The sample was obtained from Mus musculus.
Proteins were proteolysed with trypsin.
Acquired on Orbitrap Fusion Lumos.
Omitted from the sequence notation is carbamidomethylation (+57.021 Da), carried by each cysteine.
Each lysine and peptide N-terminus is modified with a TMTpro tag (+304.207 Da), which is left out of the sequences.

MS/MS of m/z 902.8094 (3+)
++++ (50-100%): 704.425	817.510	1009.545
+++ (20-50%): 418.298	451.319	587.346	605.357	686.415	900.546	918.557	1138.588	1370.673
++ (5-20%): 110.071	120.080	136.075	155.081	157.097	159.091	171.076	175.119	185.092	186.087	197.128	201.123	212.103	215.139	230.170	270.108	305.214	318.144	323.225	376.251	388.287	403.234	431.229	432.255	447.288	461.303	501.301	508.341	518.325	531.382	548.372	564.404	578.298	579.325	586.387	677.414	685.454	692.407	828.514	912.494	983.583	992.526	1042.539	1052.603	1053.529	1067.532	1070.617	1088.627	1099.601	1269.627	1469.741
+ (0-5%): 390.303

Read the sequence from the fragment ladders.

The 3+ precursor ion, m/z 902.8094, has neutral mass 2705.406 Da.

y ladder from the C-terminus, baseline water + proton = 19.018:
y1 175.119: +156.101 = R
y ion 432.255: +257.136 = a gap, perhaps A + W, or R + T
y ion 579.325: +147.070 = F
y ion 692.407: +113.082 = L/I
y ion 912.494: +220.087 = a gap, perhaps G + Y
y ion 1009.545: +97.051 = P
y ion 1138.588: +129.043 = E
y ion 1269.627: +131.039 = M
y ion 1370.673: +101.046 = T
y ion 1469.741: +99.068 = V
Subtract the last y ion from the whole peptide (MH+): 1236.67 = a gap that this step does not resolve

We read the b series from the N-terminus, starting from a proton (1.007):
b1 376.251: +375.244 = A with the terminal +304.21
b2 447.288: +71.037 = A
b3 518.325: +71.037 = A
b4 605.357: +87.032 = S
b5 704.425: +99.068 = V
b6 817.510: +113.085 = L/I
b7 918.557: +101.047 = T

The complement of y 1469.741 lies 319.12 from b 918.557: a gap that this step does not resolve

These singly charged ions give only part of the sequence: AAASVLT{319.12}VTMEP{220.087}LF{257.136}R. L is written for L/I.

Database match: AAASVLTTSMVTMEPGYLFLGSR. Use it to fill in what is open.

- TSM: calculated 319.120, observed 319.12
- GY: calculated 220.085, observed 220.087
- LGS: calculated 257.138, observed 257.136
The whole peptide comes to 2705.409 Da, against 2705.406 measured.

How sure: very high
Matched peaks: 120.08: immonium F; 136.08: immonium Y; 155.08: internal PG; 175.12: y1; 197.13: internal LT-H2O; 201.12: internal VT; 215.14: internal LT; 305.21: whole tag; 318.14: internal PGY; 376.25: b1; 431.23: internal PGYL; 432.26: y4; 447.29: b2; 518.33: b3; 578.30: internal PGYLF; 579.33: y5; 587.35: b4-H2O; 605.36: b4; 686.42: b5-H2O; 692.41: y6; 704.43: b5; 817.51: b6; 900.55: b7-H2O; 912.49: y8; 918.56: b7; 992.53: y9-NH3; 1009.55: y9; 1042.54: y19-H2O^2; 1088.63: b9-H2O; 1138.59: y10; 1269.63: y11; 1370.67: y12; 1469.74: y13